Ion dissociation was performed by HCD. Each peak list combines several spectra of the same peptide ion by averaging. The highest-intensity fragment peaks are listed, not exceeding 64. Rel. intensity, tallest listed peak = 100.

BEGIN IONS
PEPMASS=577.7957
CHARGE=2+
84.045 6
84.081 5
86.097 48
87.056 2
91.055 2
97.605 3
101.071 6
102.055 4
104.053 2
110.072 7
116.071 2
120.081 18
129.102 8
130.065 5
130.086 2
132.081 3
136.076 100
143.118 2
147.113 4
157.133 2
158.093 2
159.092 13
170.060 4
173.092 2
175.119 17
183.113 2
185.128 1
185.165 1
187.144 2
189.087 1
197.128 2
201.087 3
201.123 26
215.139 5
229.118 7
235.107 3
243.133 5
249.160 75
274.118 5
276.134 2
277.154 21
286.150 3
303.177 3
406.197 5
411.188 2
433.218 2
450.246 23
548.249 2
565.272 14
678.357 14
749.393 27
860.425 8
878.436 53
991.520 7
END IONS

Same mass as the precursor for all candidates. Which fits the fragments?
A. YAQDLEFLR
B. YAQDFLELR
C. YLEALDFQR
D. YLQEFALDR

Choose C, YLEALDFQR. Totals of matched b and y ions: 3 for A, 3 for B, 10 for C and 4 for D.

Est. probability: 99%
Assigned peaks:
| m/z | ion |
|---|---|
| 175.119 | y1 +R |
| 303.177 | y2 +Q |
| 450.246 | y3 +F |
| 565.272 | y4 +D |
| 678.357 | y5 +L |
| 749.393 | y6 +A |
| 878.436 | y7 +E |
| 991.520 | y8 +L |
| 277.154 | b2 +YL |
| 406.197 | b3 +E |
| 158.093 | y1-NH3 |
| 286.150 | y2-NH3 |
| 433.218 | y3-NH3 |
| 548.249 | y4-NH3 |
| 860.425 | y7-H2O |
| 249.160 | a2 |
| 157.133 | internal AL-CO |
| 173.092 | internal EA-CO |
| 185.128 | internal AL |
| 201.087 | internal EA |
| 201.123 | internal LD-CO |
| 215.139 | internal LE-CO |
| 229.118 | internal LD |
| 243.133 | internal LE |
| 276.134 | internal FQ |
| 84.045 | E-H2O immonium |
| 86.097 | L/I immonium |
| 101.071 | Q immonium |
| 102.055 | E immonium |
| 120.081 | F immonium |
| 136.076 | Y immonium |